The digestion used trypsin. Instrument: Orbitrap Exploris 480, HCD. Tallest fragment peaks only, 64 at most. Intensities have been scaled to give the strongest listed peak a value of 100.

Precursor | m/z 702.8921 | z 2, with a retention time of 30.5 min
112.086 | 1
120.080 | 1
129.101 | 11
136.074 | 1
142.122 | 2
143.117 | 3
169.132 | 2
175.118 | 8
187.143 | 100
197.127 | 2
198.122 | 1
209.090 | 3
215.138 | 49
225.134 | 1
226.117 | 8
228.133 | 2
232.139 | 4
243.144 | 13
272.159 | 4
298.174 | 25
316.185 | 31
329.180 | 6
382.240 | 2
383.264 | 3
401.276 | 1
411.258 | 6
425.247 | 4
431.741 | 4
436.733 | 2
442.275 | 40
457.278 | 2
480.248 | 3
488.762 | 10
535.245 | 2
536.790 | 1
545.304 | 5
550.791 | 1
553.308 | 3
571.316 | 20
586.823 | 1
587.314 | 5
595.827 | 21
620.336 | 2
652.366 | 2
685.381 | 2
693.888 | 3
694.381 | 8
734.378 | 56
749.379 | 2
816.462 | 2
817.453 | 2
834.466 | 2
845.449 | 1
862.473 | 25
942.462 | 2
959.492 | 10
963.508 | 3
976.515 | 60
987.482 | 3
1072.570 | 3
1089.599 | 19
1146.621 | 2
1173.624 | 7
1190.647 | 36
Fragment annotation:
175.12: y1
232.14: y2
442.28: y4
571.32: y5
734.38: y6
862.47: y7
431.74: y7(2+)
976.52: y8
488.76: y8(2+)
1089.60: y9
545.30: y9(2+)
1190.65: y10
595.83: y10(2+)
652.37: y11(2+)
215.14: b2
316.19: b3
834.47: b7
963.51: b8
425.25: y4-NH3
553.31: y5-H2O
845.45: y7-NH3
959.49: y8-NH3
480.25: y8-NH3(2+)
1072.57: y9-NH3
536.79: y9-NH3(2+)
1173.62: y10-NH3
586.82: y10-H2O(2+)
587.31: y10-NH3(2+)
197.13: b2-H2O
298.17: b3-H2O
411.26: b4-H2O
816.46: b7-H2O
187.14: a2
693.89: precursor-H2O(2+)
694.38: precursor-NH3(2+)
228.13: internal IN
243.14: internal NK
329.18: internal TIN
535.25: internal NKYE
112.09: R-NH3 immonium
136.07: Y immonium
Matches:
  TITINKYEPLGR (prob. 99%)
Modified residues: none
Formula: C63H105N17O19
Precursor mass error: -5.4 ppm
Intensity explained: 91%
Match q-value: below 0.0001
Measured neutral mass: 1403.770 Da